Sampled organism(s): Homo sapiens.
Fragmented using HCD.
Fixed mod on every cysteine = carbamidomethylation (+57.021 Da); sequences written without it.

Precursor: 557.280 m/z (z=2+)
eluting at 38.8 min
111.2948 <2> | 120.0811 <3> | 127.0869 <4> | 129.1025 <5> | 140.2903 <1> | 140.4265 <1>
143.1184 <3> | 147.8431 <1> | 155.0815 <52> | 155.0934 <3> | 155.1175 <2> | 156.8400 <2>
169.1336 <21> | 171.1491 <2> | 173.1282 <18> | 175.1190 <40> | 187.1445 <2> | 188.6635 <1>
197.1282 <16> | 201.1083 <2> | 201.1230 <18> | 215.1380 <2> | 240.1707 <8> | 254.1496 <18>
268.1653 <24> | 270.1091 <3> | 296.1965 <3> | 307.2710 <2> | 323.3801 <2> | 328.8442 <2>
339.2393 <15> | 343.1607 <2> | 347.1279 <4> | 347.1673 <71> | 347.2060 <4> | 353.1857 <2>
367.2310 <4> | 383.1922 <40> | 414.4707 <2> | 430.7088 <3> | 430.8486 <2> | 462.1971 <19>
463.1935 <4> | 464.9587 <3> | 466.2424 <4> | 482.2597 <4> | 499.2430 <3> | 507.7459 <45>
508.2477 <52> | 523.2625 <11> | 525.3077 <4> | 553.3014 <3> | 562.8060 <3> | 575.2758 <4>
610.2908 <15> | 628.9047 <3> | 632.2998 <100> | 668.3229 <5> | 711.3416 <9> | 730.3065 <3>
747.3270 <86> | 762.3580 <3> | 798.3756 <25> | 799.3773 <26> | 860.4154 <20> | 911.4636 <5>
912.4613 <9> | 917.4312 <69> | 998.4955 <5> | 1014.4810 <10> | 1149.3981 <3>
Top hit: VPGIDGIDGDR
P(correct): 99%
Lower-ranked matches: nothing close
Molecular formula: C46H76N14O18
From protein: Collagen alpha-1(IX) chain (COL9A1, P20849)
Residues: 285-295
Peak annotations:
127.09 → int(PG-CO)
155.08 → int(PG)
169.13 → a2
175.12 → y1
197.13 → b2
254.15 → b3
268.17 → int(PGI)
339.24 → a4
343.16 → int(GIDG)
347.17 → y3
367.23 → b4
383.19 → int(PGID)
430.71 → y8 2+
462.20 → y4
482.26 → b5
507.75 → y10 2+
508.25 → y10 2+ M+1
553.30 → int(PGIDGI)
575.28 → y5
632.30 → y6
730.31 → y7-NH3
747.33 → y7
860.42 → y8
917.43 → y9
1014.48 → y10